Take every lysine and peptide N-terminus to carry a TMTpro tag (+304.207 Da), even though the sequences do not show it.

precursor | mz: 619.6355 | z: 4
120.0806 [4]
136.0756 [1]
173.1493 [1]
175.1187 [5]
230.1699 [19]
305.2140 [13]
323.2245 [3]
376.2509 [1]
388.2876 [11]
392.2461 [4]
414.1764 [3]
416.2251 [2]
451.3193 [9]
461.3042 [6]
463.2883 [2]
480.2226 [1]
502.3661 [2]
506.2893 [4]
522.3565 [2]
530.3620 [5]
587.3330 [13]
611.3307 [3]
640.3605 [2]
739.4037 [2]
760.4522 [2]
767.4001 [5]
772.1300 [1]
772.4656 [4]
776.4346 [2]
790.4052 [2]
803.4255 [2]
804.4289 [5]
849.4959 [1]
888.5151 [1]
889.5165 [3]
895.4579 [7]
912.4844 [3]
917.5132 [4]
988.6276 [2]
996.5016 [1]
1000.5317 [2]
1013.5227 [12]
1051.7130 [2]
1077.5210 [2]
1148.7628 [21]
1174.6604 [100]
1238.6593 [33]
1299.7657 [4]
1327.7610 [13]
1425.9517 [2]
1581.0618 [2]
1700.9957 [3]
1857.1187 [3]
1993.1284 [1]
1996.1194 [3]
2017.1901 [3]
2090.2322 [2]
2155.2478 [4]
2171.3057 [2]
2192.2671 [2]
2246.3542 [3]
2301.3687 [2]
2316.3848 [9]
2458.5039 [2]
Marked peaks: 451.3193: y1 +K, 522.3565: y2 +A, 1051.7130: y4 +KP, 1148.7628: y5 +P, 1581.0618: y6 +K, 392.2461: b1 +S, 506.2893: b2 +N, 767.4001: b4 +NF, 895.4579: b5 +Q, 1327.7610: b6 +K, 1857.1187: b8 +PK, 739.4037: a4, 1299.7657: a6, 120.0806: F immonium, 305.2140: intact tag
Top candidate: SNNFQKPKPAK [0.99]
Modifications: only the fixed ones
Calculated monoisotopic mass: 2474.5116 Da
Explained intensity: 24%
Cleavages seen: 9 of 10
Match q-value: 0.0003
Measured neutral mass: 2474.513 Da

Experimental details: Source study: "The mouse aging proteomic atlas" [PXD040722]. The sample under study is from Mus musculus. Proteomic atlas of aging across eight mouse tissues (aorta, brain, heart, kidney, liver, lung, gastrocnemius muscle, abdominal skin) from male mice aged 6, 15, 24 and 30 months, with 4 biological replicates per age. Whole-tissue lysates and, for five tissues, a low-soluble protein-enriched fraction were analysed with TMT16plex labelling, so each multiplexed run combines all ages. Sample conditions: strain: C57BL/6J; genotype: wild type; mixed in run: ages 6, 15, 24 and 30 months. Digest: trypsin. The instrument in this experiment was Orbitrap Fusion Lumos.